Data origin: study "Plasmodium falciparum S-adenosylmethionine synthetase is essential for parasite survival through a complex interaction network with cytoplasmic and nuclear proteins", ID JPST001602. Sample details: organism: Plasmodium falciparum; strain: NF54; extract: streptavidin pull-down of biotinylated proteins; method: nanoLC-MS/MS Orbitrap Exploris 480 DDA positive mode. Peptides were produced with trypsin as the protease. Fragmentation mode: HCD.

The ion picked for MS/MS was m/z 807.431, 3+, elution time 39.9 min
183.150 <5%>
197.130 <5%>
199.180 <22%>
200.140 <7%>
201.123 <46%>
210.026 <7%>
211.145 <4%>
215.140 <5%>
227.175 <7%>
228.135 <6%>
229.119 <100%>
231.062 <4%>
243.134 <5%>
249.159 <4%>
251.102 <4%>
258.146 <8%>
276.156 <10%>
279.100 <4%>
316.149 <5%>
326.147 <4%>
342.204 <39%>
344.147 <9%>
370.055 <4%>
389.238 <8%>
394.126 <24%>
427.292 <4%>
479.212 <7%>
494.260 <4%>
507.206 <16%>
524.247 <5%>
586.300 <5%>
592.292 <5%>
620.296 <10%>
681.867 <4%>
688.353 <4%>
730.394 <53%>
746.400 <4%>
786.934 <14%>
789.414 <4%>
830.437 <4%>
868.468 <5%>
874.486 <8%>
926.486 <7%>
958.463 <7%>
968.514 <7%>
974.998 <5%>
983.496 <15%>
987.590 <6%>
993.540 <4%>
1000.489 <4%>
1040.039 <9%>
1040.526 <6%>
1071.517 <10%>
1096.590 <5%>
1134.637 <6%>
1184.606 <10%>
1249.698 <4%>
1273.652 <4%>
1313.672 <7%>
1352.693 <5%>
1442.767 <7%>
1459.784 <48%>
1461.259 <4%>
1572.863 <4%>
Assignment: VELIDDYLPNNFIKDEIIEK (high, 99%)
Elemental formula: C111H174N24O36
Monoisotopic mass: 2419.2523 Da
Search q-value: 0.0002
Neutral mass: 2419.271 Da
Interpreted peaks: 183.150 internal LP-28, 199.180 internal LI-28, 201.123 a2, 211.145 internal LP, 215.140 internal EL-28, 227.175 internal LI, 229.119 b2, 231.062 internal DD, 243.134 internal EL, 251.102 internal DY-28, 258.146 y2-18, 276.156 y2, 279.100 internal DY, 326.147 internal PNN, 342.204 b3, 344.147 internal IDD, 389.238 y3, 394.126 internal DDY, 507.206 internal IDDY, 586.300 internal PNNFI, 681.867 y11(2+), 730.394 y12(2+), 746.400 y6, 786.934 y13(2+), 868.468 y14(2+), 874.486 y7, 983.496 y16(2+), 1040.039 y17(2+), 1040.526 b9-18, 1096.590 y18(2+), 1134.637 y9, 1442.767 y12-17, 1459.784 y12, 1572.863 y13